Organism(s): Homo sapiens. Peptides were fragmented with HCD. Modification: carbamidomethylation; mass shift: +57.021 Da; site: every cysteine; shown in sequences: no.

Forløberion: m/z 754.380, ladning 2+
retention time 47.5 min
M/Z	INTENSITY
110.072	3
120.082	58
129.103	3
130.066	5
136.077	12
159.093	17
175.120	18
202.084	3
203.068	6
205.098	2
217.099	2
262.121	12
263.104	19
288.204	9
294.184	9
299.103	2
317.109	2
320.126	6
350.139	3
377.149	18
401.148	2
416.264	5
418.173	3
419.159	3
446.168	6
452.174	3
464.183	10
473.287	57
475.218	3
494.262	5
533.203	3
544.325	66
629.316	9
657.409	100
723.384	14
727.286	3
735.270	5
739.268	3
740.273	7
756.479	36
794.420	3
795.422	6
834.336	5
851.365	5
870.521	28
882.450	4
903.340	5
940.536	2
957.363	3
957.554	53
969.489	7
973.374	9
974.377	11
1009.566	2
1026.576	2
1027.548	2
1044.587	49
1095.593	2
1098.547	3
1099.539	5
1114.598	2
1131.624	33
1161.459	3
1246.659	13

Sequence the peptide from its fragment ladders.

Converting the precursor at m/z 754.380 (2+) to neutral mass gives 1506.745 Da.

The y series goes from the C-terminus, and its starting value is water plus a proton (19.018):
y1 175.120: +156.102 = R
y2 288.204: +113.084 = L/I
y3 416.264: +128.060 = Q
y4 473.287: +57.023 = G
y5 544.325: +71.038 = A
y6 657.409: +113.084 = L/I
y7 756.479: +99.070 = V
y8 870.521: +114.042 = N
y9 957.554: +87.033 = S
y10 1044.587: +87.033 = S
y11 1131.624: +87.037 = S
y12 1246.659: +115.035 = D
Step from the last y ion to MH+: 261.09 = a gap that could be C(+57.02) + T, or F + N, or M(+15.99) + N

b series, read from the N-terminus, beginning at a proton (1.007):
b? 262.121: +261.114 = a gap that could be F + N
b? 377.149: +115.028 = D
b? 464.183: +87.034 = S
b? 851.365: +387.182 = a gap, left open

The steps fix {261.114}DSSSNVLAGQLR, where a mass stands for residues that they leave open. I and L are not distinguished.

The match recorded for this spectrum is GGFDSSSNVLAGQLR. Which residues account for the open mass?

261.114 = GGF (calculated 261.111)
Total: 1506.743 Da calculated, 1506.745 Da from the precursor.

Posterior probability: 0.90
Fragment matches:
- imm(F), 120.082
- y1, 175.120
- int SN, 202.084
- int DS, 203.068
- int GF, 205.098
- b3, 262.121
- int FD, 263.104
- y2, 288.204
- int GFD, 320.126
- int FDS, 350.139
- b4, 377.149
- y3, 416.264
- b5-H2O, 446.168
- b5, 464.183
- y4, 473.287
- b6-H2O, 533.203
- y5, 544.325
- y6, 657.409
- b8-NH3, 735.270
- y7, 756.479
- b9-NH3, 834.336
- b9, 851.365
- y8, 870.521
- y9-NH3, 940.536
- y9, 957.554
- y10-H2O, 1026.576
- y10, 1044.587
- y11-NH3, 1114.598
- y11, 1131.624
- y12, 1246.659